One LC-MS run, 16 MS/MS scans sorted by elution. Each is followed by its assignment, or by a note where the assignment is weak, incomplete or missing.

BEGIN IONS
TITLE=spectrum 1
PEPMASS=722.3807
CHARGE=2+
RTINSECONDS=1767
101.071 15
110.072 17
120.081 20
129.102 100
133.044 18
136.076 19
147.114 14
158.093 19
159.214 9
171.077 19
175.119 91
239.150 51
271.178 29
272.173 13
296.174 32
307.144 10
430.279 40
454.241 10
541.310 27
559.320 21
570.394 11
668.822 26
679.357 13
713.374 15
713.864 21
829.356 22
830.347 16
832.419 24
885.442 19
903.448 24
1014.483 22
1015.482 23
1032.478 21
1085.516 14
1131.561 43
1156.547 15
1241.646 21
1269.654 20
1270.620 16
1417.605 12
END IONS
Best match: [+57.0215]-VRVEASGEEAALR
Chance of being right: 0.60
Assigned peaks: a1 at 129.102, y1 at 175.119, y11 at 1131.561, y4 at 430.279, b2-NH3 at 296.174, y2-NH3 at 271.178, b4 at 541.310, y8 at 832.419, y9 at 903.448, y10-NH3 at 1015.482, b9 at 1014.483, y5 at 559.320, precursor-NH3^2 at 713.864, y10 at 1032.478, a12 at 1241.646, b12 at 1269.654, y1-NH3 at 158.093, b8 at 885.442, y12-NH3 at 1270.620, b11 at 1156.547, precursor-H2O^2 at 713.374, b10 at 1085.516

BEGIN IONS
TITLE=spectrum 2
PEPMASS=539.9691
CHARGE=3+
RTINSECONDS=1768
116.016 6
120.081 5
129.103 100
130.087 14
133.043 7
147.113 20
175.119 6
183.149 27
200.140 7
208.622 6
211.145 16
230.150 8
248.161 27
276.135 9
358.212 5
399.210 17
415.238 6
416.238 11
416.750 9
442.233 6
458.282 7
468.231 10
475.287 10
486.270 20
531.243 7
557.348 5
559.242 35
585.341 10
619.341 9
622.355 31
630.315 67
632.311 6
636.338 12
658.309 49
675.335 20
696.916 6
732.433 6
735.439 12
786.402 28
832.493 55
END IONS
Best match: [+57.0215]-RGQC[+57.0215]VKPLFGAVTK
Chance of being right: 0.70
Assigned peaks: y1-H2O at 129.103, a5 at 630.315, y8 at 832.493, b5 at 658.309, b4 at 559.242, y6 at 622.355, b6 at 786.402, internal PL-CO at 183.149, y2 at 248.161, y1 at 147.113, internal PLFGA at 486.270, b3 at 399.210, internal PL at 211.145, y1-NH3 at 130.087, b11^2 at 636.338, y7 at 735.439, internal PLFGAV at 585.341, y5 at 475.287, internal FGA at 276.135, y8^2 at 416.750, y2-H2O at 230.150, a4 at 531.243, imm. C(cam) at 133.043, b7^2 at 442.233, imm. F at 120.081, internal PLF at 358.212

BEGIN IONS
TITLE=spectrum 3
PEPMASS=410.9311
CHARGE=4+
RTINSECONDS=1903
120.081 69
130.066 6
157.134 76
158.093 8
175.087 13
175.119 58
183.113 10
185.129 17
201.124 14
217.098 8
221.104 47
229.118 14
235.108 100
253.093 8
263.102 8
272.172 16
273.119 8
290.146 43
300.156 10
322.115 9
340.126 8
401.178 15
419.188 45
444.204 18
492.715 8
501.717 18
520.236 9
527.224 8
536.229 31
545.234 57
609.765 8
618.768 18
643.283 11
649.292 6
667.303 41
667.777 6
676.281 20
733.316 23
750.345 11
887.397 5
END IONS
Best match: ALDFSDH[+57.0215]MFTEDR
Chance of being right: 0.35
Alternative assignments: [+57.0215]-ALDFSDHMFTEDR, probability 0.25; ALDFSDHM[+57.0215]FTEDR, probability 0.10; ALDFSD[+57.0215]HMFTEDR, probability 0.05
The doubt is over which residue is modified.
Assigned peaks for the leading candidate: internal FS at 235.108, a2 at 157.134, imm. F at 120.081, y1 at 175.119, y3 at 419.188, y2 at 290.146, y5 at 667.303, b11^2 at 676.281, b2 at 185.129, y3-H2O at 401.178, internal LD at 229.118, internal LD-CO at 201.124, b3 at 300.156, y4 at 520.236, y1-NH3 at 158.093, y2-NH3 at 273.119, internal DF at 263.102, internal FS-H2O at 217.098

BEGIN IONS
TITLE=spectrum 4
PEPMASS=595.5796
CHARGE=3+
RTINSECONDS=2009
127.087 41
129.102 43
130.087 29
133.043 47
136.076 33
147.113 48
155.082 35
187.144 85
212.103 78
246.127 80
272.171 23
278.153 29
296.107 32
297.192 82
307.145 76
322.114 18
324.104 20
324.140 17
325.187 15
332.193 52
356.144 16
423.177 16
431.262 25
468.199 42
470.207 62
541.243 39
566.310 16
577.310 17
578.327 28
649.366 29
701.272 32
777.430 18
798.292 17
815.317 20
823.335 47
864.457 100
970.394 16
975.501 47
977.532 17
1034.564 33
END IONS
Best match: [+57.0215]-SWHPEEFNC[+57.0215]AYC[+57.0215]K
Chance of being right: 0.55
Alternative assignments: SWH[+57.0215]PEEFNC[+57.0215]AYC[+57.0215]K, probability 0.15
The doubt is over which residue is modified.
Assigned peaks for the leading candidate: y2 at 307.145, y3 at 470.207, y1 at 147.113, b6 at 823.335, imm. C(cam) at 133.043, y1-H2O at 129.102, b3 at 468.199, y4 at 541.243, imm. Y at 136.076, y5 at 701.272, y1-NH3 at 130.087, y6 at 815.317, y6-NH3 at 798.292, internal PEE at 356.144, b7 at 970.394

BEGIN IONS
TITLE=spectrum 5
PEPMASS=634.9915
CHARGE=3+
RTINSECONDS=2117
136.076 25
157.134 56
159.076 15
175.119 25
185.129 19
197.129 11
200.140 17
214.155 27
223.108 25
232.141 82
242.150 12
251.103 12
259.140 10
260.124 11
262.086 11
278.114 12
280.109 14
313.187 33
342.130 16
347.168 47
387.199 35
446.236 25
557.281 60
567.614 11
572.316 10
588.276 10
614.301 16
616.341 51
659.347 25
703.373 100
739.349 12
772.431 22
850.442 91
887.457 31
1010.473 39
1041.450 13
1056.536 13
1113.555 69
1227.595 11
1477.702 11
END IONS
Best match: AIQISYNPEDLSK[+57.0215]PDR
Chance of being right: 0.75
Assigned peaks: y9 at 1113.555, y9^2 at 557.281, a2 at 157.134, y3 at 387.199, b3 at 313.187, b8 at 887.457, internal IQ-CO at 214.155, y5 at 659.347, internal SY-CO at 223.108, imm. Y at 136.076, y1 at 175.119, y6 at 772.431, b2 at 185.129, y10^2 at 614.301, internal PED at 342.130, internal SY at 251.103, y12^2 at 739.349, internal IQ at 242.150, internal YN at 278.114, y10 at 1227.595, y12 at 1477.702, y4 at 572.316

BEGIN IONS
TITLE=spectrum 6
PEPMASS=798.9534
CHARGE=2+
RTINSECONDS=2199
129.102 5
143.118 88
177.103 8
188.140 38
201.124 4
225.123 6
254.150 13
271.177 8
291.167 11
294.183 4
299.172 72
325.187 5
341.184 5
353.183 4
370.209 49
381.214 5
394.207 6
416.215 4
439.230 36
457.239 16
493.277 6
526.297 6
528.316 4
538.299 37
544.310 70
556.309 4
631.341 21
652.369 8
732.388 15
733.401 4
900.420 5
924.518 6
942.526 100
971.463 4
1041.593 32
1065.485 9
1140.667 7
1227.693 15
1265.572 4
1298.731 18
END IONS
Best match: [+57.0215]-LQASVVPLTSPGVSGK
Chance of being right: 0.75
Assigned peaks: y10 at 942.526, a1 at 143.118, b2 at 299.172, y6 at 544.310, b3 at 370.209, b5-H2O at 538.299, b4-H2O at 439.230, y11 at 1041.593, y7 at 631.341, y14 at 1298.731, b4 at 457.239, y13 at 1227.693, y8 at 732.388, internal PGV at 254.150, y3 at 291.167, a2 at 271.177, y12 at 1140.667, y6-H2O at 526.297, y10-H2O at 924.518, internal SPGV at 341.184, y1-H2O at 129.102, b5 at 556.309, b3-NH3 at 353.183, a5 at 528.316

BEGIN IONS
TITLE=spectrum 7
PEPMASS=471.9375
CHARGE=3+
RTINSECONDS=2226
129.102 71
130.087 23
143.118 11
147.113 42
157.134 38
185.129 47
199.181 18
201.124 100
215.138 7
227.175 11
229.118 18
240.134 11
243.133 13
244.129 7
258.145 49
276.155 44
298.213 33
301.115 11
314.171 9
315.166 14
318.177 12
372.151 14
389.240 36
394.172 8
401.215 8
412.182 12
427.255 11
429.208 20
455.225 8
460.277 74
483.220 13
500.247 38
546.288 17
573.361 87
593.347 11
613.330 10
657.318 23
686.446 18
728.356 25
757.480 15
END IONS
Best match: DIKN[+0.9840]GQALLALEK
Chance of being right: 0.90
Alternative assignments: DIKNGQ[+0.9840]ALLALEK, probability 0.05
The doubt is over which residue is modified.
Calculated monoisotopic mass: 1412.7875 Da
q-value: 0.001
Assigned peaks for the leading candidate: a2 at 201.124, y5 at 573.361, y4 at 460.277, y1-H2O at 129.102, y2-H2O at 258.145, internal AL at 185.129, y2 at 276.155, y1 at 147.113, internal AL-CO at 157.134, y3 at 389.240, internal ALL at 298.213, b7 at 728.356, y1-NH3 at 130.087, b6 at 657.318, internal KN[+0.9840]GQ at 429.208, b2 at 229.118, internal LL-CO at 199.181, y6 at 686.446, y7 at 757.480, internal N[+0.9840]GQA at 372.151, internal LE at 243.133, internal LL at 227.175, y11^2 at 593.347, internal N[+0.9840]GQ at 301.115, internal LALE at 427.255, internal ALE at 314.171, internal KN[+0.9840] at 244.129, internal LE-CO at 215.138

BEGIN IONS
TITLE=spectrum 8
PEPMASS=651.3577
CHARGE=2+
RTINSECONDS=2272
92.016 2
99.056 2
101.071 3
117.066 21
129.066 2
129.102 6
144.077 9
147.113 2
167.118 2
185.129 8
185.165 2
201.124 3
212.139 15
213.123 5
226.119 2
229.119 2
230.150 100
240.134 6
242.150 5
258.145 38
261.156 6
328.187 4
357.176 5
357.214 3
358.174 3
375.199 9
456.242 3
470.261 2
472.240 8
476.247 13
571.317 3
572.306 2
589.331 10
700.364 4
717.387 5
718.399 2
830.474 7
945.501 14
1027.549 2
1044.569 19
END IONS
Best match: [+57.0215]-SLVDLQLTNNK
Chance of being right: 0.65
Assigned peaks: a2 at 230.150, b2 at 258.145, a1 at 117.066, y9 at 1044.569, y8 at 945.501, y4 at 476.247, y5 at 589.331, y3 at 375.199, b4 at 472.240, y7 at 830.474, y2 at 261.156, b2-H2O at 240.134, y1-H2O at 129.102, internal DLQ at 357.176, y6 at 717.387, internal LQ at 242.150, y6-NH3 at 700.364, internal LVD at 328.187, b3 at 357.214, y3-NH3 at 358.174, imm. Q at 101.071, y5-H2O at 571.317, internal DL-CO at 201.124, y9-NH3 at 1027.549, y5-NH3 at 572.306, internal DL at 229.119, internal DLQL at 470.261, y1 at 147.113

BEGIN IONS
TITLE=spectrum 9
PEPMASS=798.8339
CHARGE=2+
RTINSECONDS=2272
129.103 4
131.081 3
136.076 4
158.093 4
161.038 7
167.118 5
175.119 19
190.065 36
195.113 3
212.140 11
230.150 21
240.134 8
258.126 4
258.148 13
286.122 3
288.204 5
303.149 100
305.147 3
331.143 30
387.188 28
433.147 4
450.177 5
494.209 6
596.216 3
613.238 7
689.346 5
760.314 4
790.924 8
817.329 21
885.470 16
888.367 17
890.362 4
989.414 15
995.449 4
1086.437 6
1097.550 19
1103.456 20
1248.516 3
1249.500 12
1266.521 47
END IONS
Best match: [+57.0215]-C[+57.0215]IYNTAGFYC[+57.0215]DR
Chance of being right: 0.50
Assigned peaks: a2 at 303.149, y10 at 1266.521, a1 at 190.065, b2 at 331.143, y6 at 817.329, y9 at 1103.456, y1 at 175.119, y7 at 888.367, y8 at 989.414, y10-NH3 at 1249.500, y4 at 613.238, y9-NH3 at 1086.437, b3 at 494.209, y3 at 450.177, y5 at 760.314, y1-NH3 at 158.093, imm. Y at 136.076, y3-NH3 at 433.147, y4-NH3 at 596.216, y10-H2O at 1248.516

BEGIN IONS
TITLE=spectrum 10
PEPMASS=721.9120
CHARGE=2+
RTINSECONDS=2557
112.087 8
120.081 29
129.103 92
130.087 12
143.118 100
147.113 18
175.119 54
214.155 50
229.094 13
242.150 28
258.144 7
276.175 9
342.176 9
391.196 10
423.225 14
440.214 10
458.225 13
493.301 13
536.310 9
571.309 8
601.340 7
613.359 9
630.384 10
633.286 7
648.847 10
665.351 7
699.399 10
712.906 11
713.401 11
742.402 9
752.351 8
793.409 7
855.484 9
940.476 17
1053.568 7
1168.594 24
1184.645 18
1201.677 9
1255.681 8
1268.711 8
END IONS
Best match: [+57.0215]-LASELLEWIRR
Chance of being right: 0.75
Assigned peaks: a1 at 143.118, y1 at 175.119, a2 at 214.155, b2 at 242.150, y9-NH3 at 1184.645, b4 at 458.225, y7^2 at 493.301, precursor-NH3^2 at 713.401, precursor-H2O^2 at 712.906, y4 at 630.384, b4-H2O at 440.214, y4-NH3 at 613.359, y6-NH3 at 855.484, y5-NH3 at 742.402, y9 at 1201.677, b5 at 571.309, b10 at 1268.711, imm. R-NH3 at 112.087, y10-NH3 at 1255.681, y9^2 at 601.340

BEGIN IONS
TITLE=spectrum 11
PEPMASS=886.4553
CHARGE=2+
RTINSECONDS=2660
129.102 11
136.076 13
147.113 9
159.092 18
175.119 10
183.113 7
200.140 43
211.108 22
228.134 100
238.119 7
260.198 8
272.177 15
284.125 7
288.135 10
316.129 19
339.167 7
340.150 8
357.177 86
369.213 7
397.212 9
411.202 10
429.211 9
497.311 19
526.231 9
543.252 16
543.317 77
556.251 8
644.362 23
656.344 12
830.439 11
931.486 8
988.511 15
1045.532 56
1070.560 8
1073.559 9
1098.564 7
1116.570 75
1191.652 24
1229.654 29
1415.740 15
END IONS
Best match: NLEWIAGGTWTPS[+27.9949]ALK
Chance of being right: 0.85
Calculated monoisotopic mass: 1770.8941 Da
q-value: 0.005
Assigned peaks: b2 at 228.134, b3 at 357.177, y5 at 543.317, y11 at 1116.570, y10 at 1045.532, a2 at 200.140, y12 at 1229.654, y6 at 644.362, b2-NH3 at 211.108, internal EW at 316.129, imm. W at 159.092, b4 at 543.252, y13 at 1415.740, y9 at 988.511, b5 at 656.344, y7 at 830.439, y1-H2O at 129.102, internal TW at 288.135, internal LEW-H2O at 411.202, internal LEW at 429.211, y1 at 147.113, b4-NH3 at 526.231, internal PS[+27.9949]AL at 397.212, b3-NH3 at 340.150, y8 at 931.486, y2 at 260.198, internal PS[+27.9949]A at 284.125, y11-H2O at 1098.564, b3-H2O at 339.167

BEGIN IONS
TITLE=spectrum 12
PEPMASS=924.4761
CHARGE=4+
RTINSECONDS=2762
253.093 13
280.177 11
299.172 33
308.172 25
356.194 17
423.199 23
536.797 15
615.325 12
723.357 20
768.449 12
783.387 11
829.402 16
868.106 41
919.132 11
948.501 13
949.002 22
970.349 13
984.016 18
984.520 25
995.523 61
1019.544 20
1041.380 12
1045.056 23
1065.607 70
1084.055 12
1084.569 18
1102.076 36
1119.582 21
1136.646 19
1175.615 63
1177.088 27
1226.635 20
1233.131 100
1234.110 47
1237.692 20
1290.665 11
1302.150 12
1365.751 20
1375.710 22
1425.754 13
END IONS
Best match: NAIGEAFAAVGLQVDAEAAC[+57.0215]AEQAPHFLLRPTSIR picked at isotope +1
Chance of being right: 0.90
Calculated monoisotopic mass: 3692.8733 Da
Assigned peaks: b3 at 299.172, y21^2 at 1177.088, y17^2 isotope at 984.520, y25^2 at 1375.710, y16^2 isotope at 949.002, y20^2 at 1119.582, y22^2 at 1226.635, y18^2 at 1019.544, y17^2 at 984.016, b4 at 356.194, y16^2 at 948.501, y13^2 at 768.449, y19^2 at 1084.055, y23^2 at 1290.665

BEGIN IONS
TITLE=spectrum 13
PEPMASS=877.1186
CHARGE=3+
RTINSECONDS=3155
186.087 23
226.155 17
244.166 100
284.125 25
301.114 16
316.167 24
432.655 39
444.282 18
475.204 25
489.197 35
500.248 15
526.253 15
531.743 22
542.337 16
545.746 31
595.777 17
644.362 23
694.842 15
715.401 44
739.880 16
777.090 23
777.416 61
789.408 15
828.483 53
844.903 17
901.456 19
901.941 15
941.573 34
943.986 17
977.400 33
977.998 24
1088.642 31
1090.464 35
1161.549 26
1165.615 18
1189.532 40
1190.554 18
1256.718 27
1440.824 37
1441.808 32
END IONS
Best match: NADPGELELIVPSPAFILAAESLPK with a calcium ion in place of two protons (+37.947 Da); the site is not settled
Chance of being right: 0.90
Assigned peaks: y2 at 244.166, y8 at 828.483, y7 at 715.401, b11 at 1189.532, y14 at 1440.824, b10 at 1090.464, y9 at 941.573, b9 at 977.400, y10 at 1088.642, y12 at 1256.718, a11 at 1161.549, internal ADP at 284.125, internal PAF at 316.167, y22^3 at 777.090, y6 at 644.362, b2 at 186.087, y4 at 444.282, y2-H2O at 226.155, b3 at 301.114, internal PAFIL at 542.337, internal PSPAF at 500.248

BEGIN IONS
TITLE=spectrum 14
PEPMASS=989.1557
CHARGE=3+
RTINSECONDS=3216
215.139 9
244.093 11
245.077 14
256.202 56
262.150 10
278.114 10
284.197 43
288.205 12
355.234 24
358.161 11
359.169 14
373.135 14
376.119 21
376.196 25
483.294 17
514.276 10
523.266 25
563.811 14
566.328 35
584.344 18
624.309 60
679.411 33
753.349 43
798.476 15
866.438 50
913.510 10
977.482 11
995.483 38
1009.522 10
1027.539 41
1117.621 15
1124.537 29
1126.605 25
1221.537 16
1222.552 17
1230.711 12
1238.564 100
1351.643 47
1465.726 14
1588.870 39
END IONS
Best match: [+57.0215]-ILAQTLTDGGVMDELINEELETFNSR
Chance of being right: 0.75
Assigned peaks: y10 at 1238.564, y5 at 624.309, a2 at 256.202, y7 at 866.438, y11 at 1351.643, b2 at 284.197, y6 at 753.349, b10 at 1027.539, y8 at 995.483, b5-H2O at 566.328, b6-H2O at 679.411, y9 at 1124.537, y4 at 523.266, y3 at 376.196, b11 at 1126.605, b3 at 355.234, internal MDE at 376.119, b5 at 584.344, b4 at 483.294, y10-NH3 at 1221.537, b7 at 798.476, y3-NH3 at 359.169, internal DE at 245.077, internal NEE at 373.135, y8-H2O at 977.482, internal DEL at 358.161, internal NE at 244.093, b10-H2O at 1009.522, y2 at 262.150, b8 at 913.510, internal TL at 215.139

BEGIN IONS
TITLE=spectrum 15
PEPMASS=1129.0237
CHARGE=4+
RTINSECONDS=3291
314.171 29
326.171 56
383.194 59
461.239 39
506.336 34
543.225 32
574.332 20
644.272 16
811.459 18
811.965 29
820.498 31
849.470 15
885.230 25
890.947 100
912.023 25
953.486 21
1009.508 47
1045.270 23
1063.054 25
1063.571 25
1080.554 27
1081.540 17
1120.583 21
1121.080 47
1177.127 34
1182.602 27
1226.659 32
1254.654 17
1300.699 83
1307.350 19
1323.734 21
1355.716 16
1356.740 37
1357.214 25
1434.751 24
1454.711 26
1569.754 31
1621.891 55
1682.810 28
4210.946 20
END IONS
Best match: [+57.0215]-MC[+57.0215]SC[+57.0215]C[+57.0215]EC[+57.0215]TC[+57.0215]GPIDILFVLDSSESIGLQNFEIAKDFIVK
Chance of being right: 0.35
Assigned peaks: internal GPID at 383.194, internal PID at 326.171, y14 at 1621.891, y20^2 isotope at 1121.080, internal FEIA at 461.239, y24^2 at 1356.740, y4 at 506.336, y21^2 at 1177.127, y22^2 at 1226.659, y7 at 820.498, internal EIA at 314.171, y14^2 isotope at 811.965, b6 at 885.230, y19^2 at 1063.054, y12-NH3 at 1434.751, b7 at 1045.270, y11 at 1323.734, y20^2 at 1120.583, y14^2 at 811.459

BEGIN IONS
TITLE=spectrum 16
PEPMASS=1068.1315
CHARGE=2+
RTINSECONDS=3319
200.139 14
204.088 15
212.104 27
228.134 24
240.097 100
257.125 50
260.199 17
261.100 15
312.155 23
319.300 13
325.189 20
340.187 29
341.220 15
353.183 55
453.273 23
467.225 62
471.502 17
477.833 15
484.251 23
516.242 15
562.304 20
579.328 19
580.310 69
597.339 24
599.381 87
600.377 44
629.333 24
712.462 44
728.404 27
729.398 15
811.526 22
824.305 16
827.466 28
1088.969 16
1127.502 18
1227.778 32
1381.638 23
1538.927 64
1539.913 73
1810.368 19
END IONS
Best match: unknown

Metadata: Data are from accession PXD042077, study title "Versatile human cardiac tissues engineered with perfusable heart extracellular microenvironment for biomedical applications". The sample was taken from Sus scrofa domesticus. Conditions of this sample: material: decellularized heart extracellular matrix hydrogel. Peptides were generated by digestion with trypsin. Tandem mass spectra were obtained on Q Exactive HF by means of HCD fragmentation.